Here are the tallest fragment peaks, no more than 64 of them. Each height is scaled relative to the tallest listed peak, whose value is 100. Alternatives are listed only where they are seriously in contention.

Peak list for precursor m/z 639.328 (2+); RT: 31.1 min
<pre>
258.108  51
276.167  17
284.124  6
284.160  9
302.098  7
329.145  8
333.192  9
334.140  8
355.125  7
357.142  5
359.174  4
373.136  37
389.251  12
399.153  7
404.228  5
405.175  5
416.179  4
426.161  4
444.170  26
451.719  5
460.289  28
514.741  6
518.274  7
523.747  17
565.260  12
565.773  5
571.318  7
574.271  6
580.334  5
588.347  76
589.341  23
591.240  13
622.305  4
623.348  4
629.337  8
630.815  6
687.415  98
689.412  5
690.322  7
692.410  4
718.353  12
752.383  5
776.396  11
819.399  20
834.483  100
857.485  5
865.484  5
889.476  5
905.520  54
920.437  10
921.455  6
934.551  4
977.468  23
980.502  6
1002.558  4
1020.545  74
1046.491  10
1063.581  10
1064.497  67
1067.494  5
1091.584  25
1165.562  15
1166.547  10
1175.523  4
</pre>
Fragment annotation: [(258.108, "b3"), (276.167, "y2"), (329.145, "int AADA"), (334.140, "int DAF"), (355.125, "b4-H2O"), (373.136, "b4"), (389.251, "y3"), (405.175, "int ADAF"), (416.179, "a5"), (426.161, "b5-H2O"), (444.170, "b5"), (460.289, "y4"), (571.318, "y5-NH3"), (588.347, "y5"), (591.240, "b6"), (630.815, "parent-NH3 2+"), (687.415, "y6"), (834.483, "y7"), (905.520, "y8"), (1020.545, "y9"), (1091.584, "y10")]
Rank 1: DAADAFVQALTR (prob. 99%)
Modified residues: none
Backbone bonds with an ion: 9 of 11
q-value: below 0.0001
Stretches of unproven order: D1-A2, T11-R12

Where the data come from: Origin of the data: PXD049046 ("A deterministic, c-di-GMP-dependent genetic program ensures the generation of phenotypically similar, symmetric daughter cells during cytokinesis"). Sample source (organism): Myxococcus xanthus. Recorded for this sample: material: cells; treatment: biotin 100 µM and cephalexin 35 µg/ml; time: 4 h; medium: 1% CTT liquid medium; extract: streptavidin enrichment of biotinylated proteins, on-bead tryptic digest. Cleavage enzyme: trypsin. Acquisition details: instrument Orbitrap Exploris 480, fragmentation HCD.